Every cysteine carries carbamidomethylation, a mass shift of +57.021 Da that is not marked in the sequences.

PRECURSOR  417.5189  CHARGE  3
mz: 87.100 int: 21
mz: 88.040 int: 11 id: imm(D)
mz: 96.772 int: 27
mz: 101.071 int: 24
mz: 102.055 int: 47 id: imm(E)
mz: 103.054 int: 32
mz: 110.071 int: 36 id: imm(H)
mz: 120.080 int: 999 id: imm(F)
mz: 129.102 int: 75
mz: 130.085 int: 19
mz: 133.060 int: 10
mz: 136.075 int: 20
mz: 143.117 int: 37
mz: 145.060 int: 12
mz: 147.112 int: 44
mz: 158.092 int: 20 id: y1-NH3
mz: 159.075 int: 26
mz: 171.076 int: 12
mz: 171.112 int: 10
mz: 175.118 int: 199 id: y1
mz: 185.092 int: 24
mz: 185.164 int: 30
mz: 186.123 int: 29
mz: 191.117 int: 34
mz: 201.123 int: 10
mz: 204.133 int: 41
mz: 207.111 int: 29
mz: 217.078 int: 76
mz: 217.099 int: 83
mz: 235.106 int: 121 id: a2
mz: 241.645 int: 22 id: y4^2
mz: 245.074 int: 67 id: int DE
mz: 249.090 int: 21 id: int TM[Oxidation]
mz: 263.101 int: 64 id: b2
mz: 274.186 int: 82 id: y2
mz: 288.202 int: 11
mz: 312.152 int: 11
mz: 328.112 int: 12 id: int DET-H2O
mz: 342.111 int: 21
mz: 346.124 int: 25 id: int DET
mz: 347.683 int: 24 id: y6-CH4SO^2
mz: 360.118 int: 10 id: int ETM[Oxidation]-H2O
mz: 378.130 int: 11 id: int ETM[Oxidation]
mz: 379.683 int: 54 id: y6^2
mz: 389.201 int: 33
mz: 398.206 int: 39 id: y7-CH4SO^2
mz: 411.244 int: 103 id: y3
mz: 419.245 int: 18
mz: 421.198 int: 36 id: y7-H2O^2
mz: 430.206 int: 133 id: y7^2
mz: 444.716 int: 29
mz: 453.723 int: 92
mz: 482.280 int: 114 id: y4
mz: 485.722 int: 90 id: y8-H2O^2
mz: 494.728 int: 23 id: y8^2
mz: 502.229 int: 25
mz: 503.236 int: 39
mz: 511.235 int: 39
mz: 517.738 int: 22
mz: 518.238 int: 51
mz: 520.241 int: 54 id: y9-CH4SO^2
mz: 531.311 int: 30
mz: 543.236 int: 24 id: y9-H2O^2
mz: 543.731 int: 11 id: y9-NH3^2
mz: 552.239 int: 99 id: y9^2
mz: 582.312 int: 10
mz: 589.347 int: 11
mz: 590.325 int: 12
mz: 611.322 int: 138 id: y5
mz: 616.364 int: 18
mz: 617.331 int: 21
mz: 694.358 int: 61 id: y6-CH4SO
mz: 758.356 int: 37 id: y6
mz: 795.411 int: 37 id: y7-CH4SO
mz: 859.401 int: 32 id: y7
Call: FDETM[Oxidation]EAHVR - 0.99
Modified residues: oxidation on M5
Elemental formula: C52H79N15O19S
Theoretical neutral mass: 1249.5397 Da
Precursor error: -3.9 ppm
Intensity explained: 70%
Backbone bonds with an ion: 9 of 9
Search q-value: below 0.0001
Measured neutral mass: 1249.535 Da
Residues whose order the peaks leave open: none

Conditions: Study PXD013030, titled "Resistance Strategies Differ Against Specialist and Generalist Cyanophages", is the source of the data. The enzyme used for digestion was trypsin. Instrument = Q Exactive; fragmentation = HCD.